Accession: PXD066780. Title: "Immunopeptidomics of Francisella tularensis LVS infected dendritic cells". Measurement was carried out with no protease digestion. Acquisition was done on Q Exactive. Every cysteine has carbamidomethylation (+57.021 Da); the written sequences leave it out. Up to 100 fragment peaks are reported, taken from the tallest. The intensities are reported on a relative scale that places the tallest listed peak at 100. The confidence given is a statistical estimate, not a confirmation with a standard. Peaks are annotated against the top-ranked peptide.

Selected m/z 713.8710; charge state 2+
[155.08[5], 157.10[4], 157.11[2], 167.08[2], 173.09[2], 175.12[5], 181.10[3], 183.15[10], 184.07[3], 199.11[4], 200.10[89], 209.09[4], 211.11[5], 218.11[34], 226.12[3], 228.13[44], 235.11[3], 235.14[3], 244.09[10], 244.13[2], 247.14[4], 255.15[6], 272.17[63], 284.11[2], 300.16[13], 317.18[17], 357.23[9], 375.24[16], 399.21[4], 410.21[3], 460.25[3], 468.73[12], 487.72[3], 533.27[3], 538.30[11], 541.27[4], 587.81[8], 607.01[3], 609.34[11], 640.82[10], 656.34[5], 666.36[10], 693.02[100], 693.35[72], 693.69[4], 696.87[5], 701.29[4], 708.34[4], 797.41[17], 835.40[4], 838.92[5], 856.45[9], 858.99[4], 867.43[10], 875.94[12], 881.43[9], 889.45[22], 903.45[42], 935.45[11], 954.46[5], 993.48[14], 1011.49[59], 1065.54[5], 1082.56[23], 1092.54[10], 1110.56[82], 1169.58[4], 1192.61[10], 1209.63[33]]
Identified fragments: 200.10 y2-H2O+, 1110.56 b11+, 1011.49 b10+, 218.11 y2+, 1209.63 b12+, 1082.56 a11+, 317.18 y3+, 375.24 b3+, 993.48 b10-H2O+, 300.16 y3-NH3+, 468.73 b9-H2O++, 538.30 b4+, 609.34 b5+, 666.36 b6+, 867.43 b8+, 1092.54 b11-H2O+, 1192.61 b12-NH3+, 357.23 b3-H2O+, 954.46 b9+, 656.34 y7-H2O+, 410.21 internal FVY, 226.12 internal SGV-H2O, 244.13 internal SGV
Suggested sequence: KFVYAGSNSGVVQA
Match probability: 99%
Backbone bonds with an ion: 9 of 13
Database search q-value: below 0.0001
Measured neutral mass: 1425.727 Da
Residues the ladder does not order: K1-V3, S7-N8, Q13-A14